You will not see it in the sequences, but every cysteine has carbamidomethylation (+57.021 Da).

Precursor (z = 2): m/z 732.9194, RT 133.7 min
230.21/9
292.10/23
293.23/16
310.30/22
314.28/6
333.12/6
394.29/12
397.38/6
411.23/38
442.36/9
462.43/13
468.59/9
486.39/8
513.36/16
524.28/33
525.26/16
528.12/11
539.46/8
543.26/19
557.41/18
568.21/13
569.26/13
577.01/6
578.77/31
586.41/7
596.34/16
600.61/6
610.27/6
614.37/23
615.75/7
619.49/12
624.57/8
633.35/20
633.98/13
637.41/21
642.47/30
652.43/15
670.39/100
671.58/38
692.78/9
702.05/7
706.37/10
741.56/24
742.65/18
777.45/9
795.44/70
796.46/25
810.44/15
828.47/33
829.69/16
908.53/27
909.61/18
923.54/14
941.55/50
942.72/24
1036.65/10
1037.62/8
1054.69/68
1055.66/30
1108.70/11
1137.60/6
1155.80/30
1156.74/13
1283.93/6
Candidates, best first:
#1 DLKSLIASLLTQY (near certain, 99%)
Mods: none | Molecular formula: C67H113N15O21 | Calculated mass: 1463.8235 Da | Bonds covered: 9 of 12 | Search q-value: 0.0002 | From protein: Probable ADP-ribosylation factor-binding protein C25H2.16c (SPBC25H2.16c, P87157) | Order not shown by the fragments: D1-K3, S4-L5
Interpreted peaks:
292.10	y2-H2O
310.30	y2
394.29	y3-NH3
411.23	y3
524.28	y4
539.46	b5-H2O
557.41	b5
637.41	y5
642.47	b12 2+ or a6
652.43	b6-H2O
670.39	b6
671.58	b6 iso1
706.37	y6-H2O
741.56	b7
777.45	y7-H2O
795.44	y7
796.46	y7 iso1
810.44	b8-H2O
828.47	b8
908.53	y8
909.61	y8 iso1
923.54	b9-H2O
941.55	b9
942.72	b9 iso1
1036.65	b10-H2O
1054.69	b10
1055.66	b10 iso1
1108.70	y10
1137.60	b11-H2O
1155.80	b11
1156.74	b11 iso1
1283.93	b12

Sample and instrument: Sample: Schizosaccharomyces pombe OY26. Sample details: strain: oy26; material: whole cell lysate; extract: in-gel digest with AspN. The digestion used Asp-N. Spectra were recorded on LTQ Orbitrap Elite using CID fragmentation. MS2 resolution: low (0.5 m/z tolerance).